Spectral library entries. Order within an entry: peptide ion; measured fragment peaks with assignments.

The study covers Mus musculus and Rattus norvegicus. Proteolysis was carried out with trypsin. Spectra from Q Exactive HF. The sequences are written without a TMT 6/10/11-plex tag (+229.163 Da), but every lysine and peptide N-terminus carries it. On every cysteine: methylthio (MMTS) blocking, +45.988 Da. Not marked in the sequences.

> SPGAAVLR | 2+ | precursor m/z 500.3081
1) (110.070,4)
2) (112.086,8) <R-NH3 immonium>
3) (116.070,19)
4) (132.881,4)
5) (136.075,5)
6) (155.081,38) <int(PG)>
7) (156.112,6)
8) (158.091,28) <y1-NH3>
9) (171.112,5) <int(AV)>
10) (172.107,6)
11) (175.118,100) <y1>
12) (185.163,4)
13) (186.152,9)
14) (188.159,14)
15) (197.127,4)
16) (200.102,5) <int(GAA)>
17) (226.117,70) <int(PGA)>
18) (230.169,97) <cleaved tag>
19) (269.159,24)
20) (271.174,22) <y2-NH3>
21) (289.205,27) <a1>
22) (297.154,58) <int(PGAA)>
23) (317.200,60) <b1>
24) (368.227,10)
25) (376.272,9)
26) (396.220,6) <int(PGAAV)>
27) (471.273,28) <b3>
28) (491.804,7)
29) (514.315,27) <a4>
30) (529.349,8)
31) (542.309,58) <b4>
32) (585.354,16) <a5>
33) (613.346,58) <b5>
34) (683.417,55) <y7>
35) (712.415,49) <b6>
36) (770.448,7)
37) (825.497,18) <b7>
38) (841.486,22)
39) (842.484,41)
40) (844.494,29)
41) (845.492,33)
Assignment confidence: confident, 99%

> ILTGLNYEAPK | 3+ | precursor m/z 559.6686
1) (110.071,1)
2) (119.049,8)
3) (120.080,8)
4) (136.075,71) <Y immonium>
5) (141.101,2)
6) (143.117,2)
7) (147.043,2)
8) (173.148,1)
9) (175.118,2)
10) (176.159,2)
11) (186.152,2)
12) (188.159,5)
13) (228.133,1) <int(LN)>
14) (229.165,2)
15) (230.169,73) <cleaved tag>
16) (233.090,3)
17) (237.166,22) <y2^2>
18) (237.178,2)
19) (242.076,1)
20) (250.117,6)
21) (261.085,2)
22) (265.116,5) <int(YE-CO)>
23) (276.084,1)
24) (293.111,7) <int(YE)>
25) (298.700,4)
26) (314.252,1)
27) (315.257,22) <a1>
28) (340.162,2)
29) (342.268,2)
30) (343.252,42) <b1>
31) (364.246,1)
32) (364.750,2)
33) (367.227,1)
34) (376.273,46) <y1>
35) (428.340,5) <a2>
36) (456.335,31) <b2>
37) (472.323,2)
38) (473.326,100) <y2>
39) (502.800,6)
40) (513.358,4)
41) (518.271,3)
42) (519.820,2)
43) (520.321,2)
44) (526.353,2) <y3-H2O>
45) (539.372,4) <b3-H2O>
46) (544.362,22) <y3>
47) (557.383,19) <b3>
48) (569.417,8)
49) (570.377,4)
50) (582.266,2)
51) (596.396,9) <b4-H2O>
52) (614.404,57) <b4>
53) (615.323,10)
54) (655.392,2) <y4-H2O>
55) (668.487,3)
56) (673.403,12) <y4>
57) (679.320,6)
58) (699.489,8) <a5>
59) (727.488,27) <b5>
60) (813.536,3) <a6>
61) (836.464,2) <y5>
62) (840.528,2)
63) (841.530,56) <b6>
64) (1004.591,5) <b7>
Assignment confidence: confident, 99%